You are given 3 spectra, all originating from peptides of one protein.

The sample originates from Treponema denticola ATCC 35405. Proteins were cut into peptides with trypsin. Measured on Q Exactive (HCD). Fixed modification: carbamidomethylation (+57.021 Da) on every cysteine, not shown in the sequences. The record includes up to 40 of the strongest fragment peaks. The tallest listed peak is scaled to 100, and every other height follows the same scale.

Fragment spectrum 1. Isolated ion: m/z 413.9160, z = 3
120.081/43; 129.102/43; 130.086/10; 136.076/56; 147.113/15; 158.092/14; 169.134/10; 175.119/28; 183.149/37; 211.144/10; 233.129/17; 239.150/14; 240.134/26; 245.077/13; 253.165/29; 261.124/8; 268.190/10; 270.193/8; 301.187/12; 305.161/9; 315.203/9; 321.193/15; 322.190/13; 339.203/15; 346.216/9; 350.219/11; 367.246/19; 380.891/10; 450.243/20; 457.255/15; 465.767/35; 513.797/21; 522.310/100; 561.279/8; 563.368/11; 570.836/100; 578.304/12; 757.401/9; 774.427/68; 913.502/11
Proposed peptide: VPIRPVQQFR
Conf.: 99%
Assignments:
120.081,imm. F
158.092,y1-NH3
169.134,a2
175.119,y1
183.149,internal PI-CO
211.144,internal PI
270.193,internal IR
305.161,y2-NH3
322.190,y2
367.246,internal PIR
380.891,y9+++
450.243,y3
457.255,y7-NH3++
465.767,y7++
513.797,y8-NH3++
522.310,y8++
561.279,y4-NH3
563.368,b5
570.836,y9++
578.304,y4
757.401,y6-NH3
774.427,y6
913.502,y7-NH3

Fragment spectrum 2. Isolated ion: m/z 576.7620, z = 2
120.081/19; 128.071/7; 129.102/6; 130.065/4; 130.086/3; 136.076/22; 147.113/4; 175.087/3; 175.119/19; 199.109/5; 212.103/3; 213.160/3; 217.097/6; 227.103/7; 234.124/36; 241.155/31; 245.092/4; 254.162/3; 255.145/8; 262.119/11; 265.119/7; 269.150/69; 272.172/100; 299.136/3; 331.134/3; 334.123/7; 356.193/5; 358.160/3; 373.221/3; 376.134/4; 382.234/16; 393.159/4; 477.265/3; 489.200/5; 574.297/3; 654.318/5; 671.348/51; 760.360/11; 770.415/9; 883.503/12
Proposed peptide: NFMPEFDPR
Conf.: 95%
Assignments:
120.081,imm. F
175.119,y1
199.109,internal PE-CO
227.103,internal PE
234.124,a2
245.092,b2-NH3
254.162,y2-H2O
255.145,y2-NH3
262.119,b2
272.172,y2
376.134,b3-NH3
393.159,b3
489.200,internal PEFD
760.360,y6

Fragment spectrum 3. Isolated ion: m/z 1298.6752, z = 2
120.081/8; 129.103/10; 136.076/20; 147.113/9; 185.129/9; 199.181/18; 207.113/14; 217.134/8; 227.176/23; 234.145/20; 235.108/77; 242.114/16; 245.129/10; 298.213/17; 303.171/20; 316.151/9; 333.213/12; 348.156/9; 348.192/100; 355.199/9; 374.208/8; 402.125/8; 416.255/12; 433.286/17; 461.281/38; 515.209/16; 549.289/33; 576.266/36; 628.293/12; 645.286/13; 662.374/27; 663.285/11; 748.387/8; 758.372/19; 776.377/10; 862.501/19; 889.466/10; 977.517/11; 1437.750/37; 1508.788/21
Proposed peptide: YAILIDGDNIAPSYLDSIISEVSK
Conf.: 99%
Assignments:
129.103,y1-H2O
136.076,imm. Y
147.113,y1
185.129,internal AI
199.181,internal IL-CO
207.113,a2
227.176,internal IL
234.145,y2
235.108,b2
298.213,internal AIL
316.151,internal LDS
333.213,y3
348.156,internal PSY
348.192,b3
402.125,internal DGDN
461.281,b4
549.289,y5
576.266,internal PSYLD
662.374,y6
977.517,y9
1437.750,y13
1508.788,y14

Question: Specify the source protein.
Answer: HTH OST-type domain-containing protein (TDE_2536, Q73JX7).

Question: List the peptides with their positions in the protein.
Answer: YAILIDGDNIAPSYLDSIISEVSK (5-28), VPIRPVQQFR (56-65), NFMPEFDPR (189-197).

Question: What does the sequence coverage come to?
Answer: 43 of its 313 residues (14%).